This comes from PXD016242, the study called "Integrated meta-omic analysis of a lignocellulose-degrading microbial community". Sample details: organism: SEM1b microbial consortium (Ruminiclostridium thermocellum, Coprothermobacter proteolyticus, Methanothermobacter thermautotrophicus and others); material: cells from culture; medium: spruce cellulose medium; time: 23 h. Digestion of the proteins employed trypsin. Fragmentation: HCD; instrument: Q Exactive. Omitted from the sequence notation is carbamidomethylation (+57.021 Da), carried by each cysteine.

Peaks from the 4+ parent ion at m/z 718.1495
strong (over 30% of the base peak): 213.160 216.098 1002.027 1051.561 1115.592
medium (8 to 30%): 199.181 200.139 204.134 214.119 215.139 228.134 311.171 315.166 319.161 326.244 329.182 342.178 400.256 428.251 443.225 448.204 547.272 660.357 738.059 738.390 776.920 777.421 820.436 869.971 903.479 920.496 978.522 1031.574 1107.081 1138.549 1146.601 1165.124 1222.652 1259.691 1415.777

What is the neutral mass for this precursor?
Applying (m/z − 1.00728) × 4 yields 2868.569 Da.

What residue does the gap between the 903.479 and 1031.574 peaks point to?
The gap comes to 128.095. The residue that fits is lysine (K), residue mass 128.095.

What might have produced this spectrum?
VLITNVQVYTVSHGVIDKGSVLVEDGK
Certainty: high, 99%
Also possible: none found

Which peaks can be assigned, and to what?
- y2, 204.13
- y3, 319.16
- y4, 448.20
- y5, 547.27
- y6, 660.36
- y9, 903.48
- y10, 1031.57
- y11, 1146.60
- y12, 1259.69
- y14, 1415.78
- y15^2+, 776.92
- y16^2+, 820.44
- y17^2+, 869.97
- y18^2+, 920.50
- y19^2+, 1002.03
- y20^2+, 1051.56
- y21^2+, 1115.59
- y22^2+, 1165.12
- b2, 213.16
- b3, 326.24
- y21-17^2+, 1107.08
- internal VQ-28, 200.14
- internal NV, 214.12
- internal IT, 215.14
- internal TN, 216.10
- internal VQ, 228.13
- internal ITN-18, 311.17
- internal TNV, 315.17
- internal ITN, 329.18
- internal NVQ, 342.18
- internal ITNV, 428.25
- internal TNVQ, 443.23
- y15^2+ M+1, 777.42

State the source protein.
Dihydroorotase (COPRO5265_0356, B5Y7H5, Coprothermobacter proteolyticus), residues 3 to 29.

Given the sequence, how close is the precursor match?
The m/z should be 718.1472 in theory, so the error is +3.2 ppm.